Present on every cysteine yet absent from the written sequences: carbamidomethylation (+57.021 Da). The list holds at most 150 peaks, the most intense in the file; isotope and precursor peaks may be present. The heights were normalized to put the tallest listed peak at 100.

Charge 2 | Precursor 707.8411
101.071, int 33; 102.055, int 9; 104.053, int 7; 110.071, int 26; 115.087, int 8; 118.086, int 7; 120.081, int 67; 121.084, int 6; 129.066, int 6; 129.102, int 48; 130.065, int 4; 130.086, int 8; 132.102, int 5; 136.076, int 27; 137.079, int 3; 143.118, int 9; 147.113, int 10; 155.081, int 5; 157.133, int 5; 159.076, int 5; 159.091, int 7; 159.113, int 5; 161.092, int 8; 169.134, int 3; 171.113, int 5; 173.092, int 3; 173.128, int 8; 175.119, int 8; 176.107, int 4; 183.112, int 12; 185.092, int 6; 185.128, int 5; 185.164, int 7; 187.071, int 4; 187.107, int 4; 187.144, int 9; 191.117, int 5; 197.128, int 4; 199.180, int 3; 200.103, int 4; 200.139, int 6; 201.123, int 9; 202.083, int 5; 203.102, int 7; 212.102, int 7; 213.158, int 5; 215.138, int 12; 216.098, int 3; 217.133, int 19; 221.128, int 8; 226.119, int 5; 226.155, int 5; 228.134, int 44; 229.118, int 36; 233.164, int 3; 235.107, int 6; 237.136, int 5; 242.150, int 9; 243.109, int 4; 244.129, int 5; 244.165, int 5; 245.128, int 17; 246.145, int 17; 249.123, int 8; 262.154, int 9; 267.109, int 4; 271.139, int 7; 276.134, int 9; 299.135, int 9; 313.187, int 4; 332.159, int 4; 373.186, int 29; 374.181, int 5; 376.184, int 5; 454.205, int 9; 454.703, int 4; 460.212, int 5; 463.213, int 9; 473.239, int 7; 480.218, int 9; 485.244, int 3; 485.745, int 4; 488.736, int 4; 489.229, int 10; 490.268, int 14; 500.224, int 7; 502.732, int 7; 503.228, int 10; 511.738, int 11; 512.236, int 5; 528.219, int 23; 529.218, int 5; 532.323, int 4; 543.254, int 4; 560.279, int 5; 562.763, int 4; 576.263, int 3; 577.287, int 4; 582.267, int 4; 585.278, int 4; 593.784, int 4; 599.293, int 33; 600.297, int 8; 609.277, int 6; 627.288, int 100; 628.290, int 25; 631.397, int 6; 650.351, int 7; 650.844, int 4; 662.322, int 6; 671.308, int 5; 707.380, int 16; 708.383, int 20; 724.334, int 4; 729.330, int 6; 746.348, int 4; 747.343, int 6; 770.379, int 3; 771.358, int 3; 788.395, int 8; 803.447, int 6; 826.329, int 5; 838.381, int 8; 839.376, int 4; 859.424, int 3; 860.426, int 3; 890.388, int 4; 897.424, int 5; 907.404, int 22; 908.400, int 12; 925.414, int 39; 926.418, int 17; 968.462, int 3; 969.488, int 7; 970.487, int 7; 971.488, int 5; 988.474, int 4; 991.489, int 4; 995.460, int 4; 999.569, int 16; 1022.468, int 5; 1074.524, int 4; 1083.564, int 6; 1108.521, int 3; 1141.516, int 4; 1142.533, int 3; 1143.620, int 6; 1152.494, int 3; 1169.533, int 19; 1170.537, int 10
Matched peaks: 101.071 (Q immonium), 102.055 (E immonium), 110.071 (H immonium), 118.086 (y(1)), 120.081 (F immonium), 121.084 (F immonium M+1), 228.134 (y(2)-H2O), 229.118 (y(2)-NH3), 246.145 (y(2)), 299.135 (PNS internal), 332.159 (SPF internal), 373.186 (PFQ internal), 376.184 (y(3)-NH3), 454.205 (b(9)-H2O²⁺), 454.703 (b(9)-H2O²⁺ M+1), 463.213 (b(9)²⁺), 473.239 (y(4)-NH3), 490.268 (y(4)), 500.224 (a(5)), 502.732 (b(10)-H2O²⁺), 503.228 (b(10)-NH3²⁺), 511.738 (b(10)²⁺), 512.236 (b(10)²⁺ M+1), 528.219 (b(5)), 529.218 (b(5) M+1), 543.254 (PNSPF internal), 576.263 (b(11)-H2O²⁺), 585.278 (b(11)²⁺), 599.293 (a(6)), 600.297 (a(6) M+1), 609.277 (b(6)-H2O), 627.288 (b(6)), 628.290 (b(6) M+1), 724.334 (b(7)), 770.379 (y(7)-H2O), 771.358 (y(7)-NH3), 788.395 (y(7)), 838.381 (b(8)), 897.424 (a(9)), 907.404 (b(9)-H2O), 908.400 (b(9)-H2O M+1), 925.414 (b(9)), 926.418 (b(9) M+1), 1022.468 (b(10)), 1169.533 (b(11)), 1170.537 (b(11) M+1)
Call: FGGEHVPNSPFQV
Conf.: 99%
Mass error: -0.0 ppm
Explained intensity: 52%
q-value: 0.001
Protein: Filamin-A (FLNA, P21333)
Protein's organism: Homo sapiens
Measured neutral mass: 1413.668 Da
Termini: one end was not made by the enzyme
Order not shown by the fragments: F1-H5

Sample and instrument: The sample analysed here came from Homo sapiens. Experimental condition: material: healthy skin; clinical group: healthy volunteer. Protein cleavage by trypsin. How were the spectra acquired? On Q Exactive, using HCD.